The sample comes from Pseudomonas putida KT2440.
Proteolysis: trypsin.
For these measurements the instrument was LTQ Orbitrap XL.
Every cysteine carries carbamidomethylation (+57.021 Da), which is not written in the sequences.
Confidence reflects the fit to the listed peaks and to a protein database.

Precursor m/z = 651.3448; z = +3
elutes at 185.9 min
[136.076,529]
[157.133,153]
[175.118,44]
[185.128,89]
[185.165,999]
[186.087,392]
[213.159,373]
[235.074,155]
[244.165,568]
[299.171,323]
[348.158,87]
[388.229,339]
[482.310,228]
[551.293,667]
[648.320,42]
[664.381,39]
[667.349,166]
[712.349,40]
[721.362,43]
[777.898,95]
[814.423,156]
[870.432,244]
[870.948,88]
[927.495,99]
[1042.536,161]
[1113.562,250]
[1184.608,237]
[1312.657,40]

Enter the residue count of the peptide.
Residues: 18.

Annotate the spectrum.
| m/z | ion |
|---|---|
| 244.17 | y2 |
| 667.35 | y6 |
| 814.42 | y7 |
| 927.50 | y8 |
| 1042.54 | y9 |
| 1113.56 | y10 |
| 1184.61 | y11 |
| 1312.66 | y12 |
| 721.36 | y13++ |
| 777.90 | y14++ |
| 870.43 | y16++ |
| 213.16 | b2 |
| 648.32 | y12-NH3++ |
| 712.35 | y13-H2O++ |
| 185.17 | a2 |
| 186.09 | internal-GQ |
| 299.17 | internal-LGQ |

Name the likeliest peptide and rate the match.
#1 VLGQLEQAADLFSHAQPK (prob. 0.99)